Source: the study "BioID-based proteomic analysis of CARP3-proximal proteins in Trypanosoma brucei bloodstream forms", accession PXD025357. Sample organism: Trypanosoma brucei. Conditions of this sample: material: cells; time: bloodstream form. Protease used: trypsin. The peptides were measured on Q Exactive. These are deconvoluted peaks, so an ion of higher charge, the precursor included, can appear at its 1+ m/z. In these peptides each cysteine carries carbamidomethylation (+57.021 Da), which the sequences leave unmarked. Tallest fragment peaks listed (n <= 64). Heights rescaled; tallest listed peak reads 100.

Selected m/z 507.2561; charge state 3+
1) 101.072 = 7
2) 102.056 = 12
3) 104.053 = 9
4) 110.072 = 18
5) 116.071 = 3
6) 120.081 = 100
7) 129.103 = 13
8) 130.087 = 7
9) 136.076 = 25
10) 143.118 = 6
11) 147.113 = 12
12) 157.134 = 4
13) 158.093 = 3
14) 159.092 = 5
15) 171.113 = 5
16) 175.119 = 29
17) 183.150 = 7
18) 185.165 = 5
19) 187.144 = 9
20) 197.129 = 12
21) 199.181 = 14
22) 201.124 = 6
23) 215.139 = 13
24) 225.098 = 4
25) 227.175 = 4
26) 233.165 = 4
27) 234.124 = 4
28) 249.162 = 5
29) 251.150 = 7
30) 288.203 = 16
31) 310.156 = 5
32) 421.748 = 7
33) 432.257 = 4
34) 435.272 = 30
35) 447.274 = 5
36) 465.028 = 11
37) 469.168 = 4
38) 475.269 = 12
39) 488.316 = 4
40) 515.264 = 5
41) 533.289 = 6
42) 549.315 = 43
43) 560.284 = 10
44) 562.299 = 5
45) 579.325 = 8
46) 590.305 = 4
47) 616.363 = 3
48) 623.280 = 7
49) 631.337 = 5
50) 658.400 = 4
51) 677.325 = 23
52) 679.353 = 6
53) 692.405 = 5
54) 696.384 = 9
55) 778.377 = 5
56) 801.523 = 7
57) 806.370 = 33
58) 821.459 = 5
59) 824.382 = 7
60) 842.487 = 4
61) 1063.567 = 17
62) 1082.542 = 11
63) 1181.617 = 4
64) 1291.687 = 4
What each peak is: 175.119 [y1 +R] | 288.203 [y2 +L] | 435.272 [y3 +F] | 549.315 [y4 +N] | 696.384 [y5 +F] | 824.382 [b7] | 158.093 [y1-NH3] | 679.353 [y5-NH3] | 475.269 [b4-H2O] | 562.299 [b5-H2O] | 677.325 [b6-H2O] | 806.370 [b7-H2O] | 102.056 [a1] | 215.139 [a2] | 199.181 [internal LL-CO] | 225.098 [internal HS] | 227.175 [internal LL] | 251.150 [internal LH] | 469.168 [internal HSDE] | 110.072 [imm H] | 120.081 [imm F]
Candidate sequences:
1. ELLHSDEFNFLR (0.90)
PTMs: none
Formula: C69H102N18O21
Theoretical neutral mass: 1518.7467 Da
Precursor error: -0.1 ppm
Bond coverage: 5 of 11
Protein: Uncharacterized protein (Tb09.160.4760, Q38ES9)
Taxon: Trypanosoma brucei
Residues the ladder does not order: E1-E7